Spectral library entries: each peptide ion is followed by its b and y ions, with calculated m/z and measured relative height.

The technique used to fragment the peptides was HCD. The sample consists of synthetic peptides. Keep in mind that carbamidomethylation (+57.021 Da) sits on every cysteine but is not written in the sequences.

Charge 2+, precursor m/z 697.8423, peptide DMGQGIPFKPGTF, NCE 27
166.086 34 y1
247.075 9 b2
267.134 4 y2
421.208 22 y4
432.155 5 b4
489.176 16 b5
549.303 7 y5
602.260 20 b6
793.424 100 y7
906.508 6 y8
963.530 13 y9

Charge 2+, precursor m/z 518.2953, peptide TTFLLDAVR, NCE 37
175.119 19 y1
203.103 27 b2
274.187 4 y2
287.171 1 y5++
345.224 69 y3
350.171 6 b3
417.248 1 y7++
460.251 45 y4
463.255 1 b4
573.336 100 y5
686.420 81 y6
833.488 94 y7
934.536 5 y8

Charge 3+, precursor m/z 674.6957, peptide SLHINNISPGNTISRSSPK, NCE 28
147.113 5 y1
201.123 4 b2
244.166 22 y2
331.198 2 y3
338.182 80 b3
340.180 8 b6++
387.727 2 y7++
396.722 2 b7++
438.251 7 y8++
440.238 13 b8++
451.266 27 b4
488.764 1 b9++
495.272 5 y9++
565.309 10 b5
572.309 79 y11++
574.331 2 y5
615.826 46 y12++
624.820 5 b12++
661.363 22 y6
672.367 12 y13++
679.352 34 b6
729.389 18 y14++
774.447 14 y7
786.410 100 y15++
792.436 26 b7
842.952 90 y16++
875.495 12 y8
879.468 28 b8
911.482 24 y17++
989.537 6 y9
1046.559 10 y10
1143.612 34 y11
1230.644 13 y12

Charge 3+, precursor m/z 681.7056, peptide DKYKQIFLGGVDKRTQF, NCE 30
166.086 13 y1
244.129 49 b2
294.145 2 y2
332.177 2 b5++
340.198 23 y5++
388.719 7 b6++
395.193 3 y3
397.711 14 y6++
407.193 33 b3
447.246 8 y7++
462.253 15 b7++
475.756 24 y8++
504.267 53 y9++
518.795 9 b8++
535.287 12 b4
547.306 4 b9++
551.294 16 y4
560.809 43 y10++
575.816 5 b10++
625.351 4 b11++
634.343 29 y11++
663.346 15 b5
679.389 53 y5
682.864 7 b12++
690.885 27 y12++
746.912 18 b13++
754.915 53 y13++
776.430 24 b6
794.416 53 y6
818.962 76 y14++
824.962 4 b14++
875.486 2 b15++
893.484 10 y7
900.494 100 y15++
923.499 24 b7
939.515 2 b16++
950.505 21 y8
1007.527 89 y9
1036.583 9 b8
1093.604 5 b9
1120.611 25 y10
1150.625 7 b10
1249.694 4 b11
1267.679 12 y11
1364.721 5 b12
1380.763 3 y12

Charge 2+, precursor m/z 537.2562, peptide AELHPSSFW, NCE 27
201.087 7 b2
205.097 100 y1
314.171 1 b3
352.166 13 y2
361.677 1 b7++
435.211 1 b8++
451.230 37 b4
548.283 1 b5
623.282 10 y5
635.315 6 b6
722.347 25 b7
760.341 2 y6
869.415 78 b8
873.425 8 y7
1002.468 2 y8

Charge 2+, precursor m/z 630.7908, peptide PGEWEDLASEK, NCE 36
147.113 37 y1
155.081 100 b2
276.155 19 y2
284.124 99 b3
363.187 72 y3
434.225 62 y4
470.203 16 b4
547.309 47 y5
599.246 21 b5
662.336 45 y6
714.273 31 b6
791.378 48 y7
827.357 7 b7
898.394 4 b8
977.457 47 y8
985.426 1 b9
1106.500 16 y9
1163.521 59 y10

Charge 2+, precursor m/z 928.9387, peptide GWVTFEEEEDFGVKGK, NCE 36
147.113 3 y1
204.134 14 y2
244.108 100 b2
332.229 24 y3
343.176 10 b3
431.298 5 y4
444.224 6 b4
488.319 14 y5
591.293 1 b5
633.796 1 y11++
635.388 22 y6
750.414 8 y7
879.457 6 y8
1008.500 9 y9
1137.542 10 y10
1266.585 10 y11
1413.653 6 y12
1514.701 7 y13
1613.769 1 y14

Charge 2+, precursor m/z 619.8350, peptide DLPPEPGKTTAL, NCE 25
132.102 1 y1
203.139 1 y2
229.118 3 b2
304.187 1 y3
326.171 1 b3
423.224 1 b4
457.253 2 y9++
505.779 100 y10++
518.769 1 b10++
552.266 1 b5
554.288 1 b11++
562.322 1 y11++
687.404 5 y7
816.446 1 y8
834.436 1 b8
913.499 7 y9
935.483 1 b9
1010.552 3 y10
1036.531 1 b10
1107.568 1 b11

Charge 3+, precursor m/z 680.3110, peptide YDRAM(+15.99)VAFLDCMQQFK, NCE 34
147.113 100 y1
294.181 28 y2
327.139 9 b5++
550.298 10 y4
653.271 20 b5
752.340 19 b6
823.377 26 b7
841.370 18 y6
956.396 30 y7
970.445 23 b8
1069.480 16 y8
1198.556 12 b10
1216.549 10 y9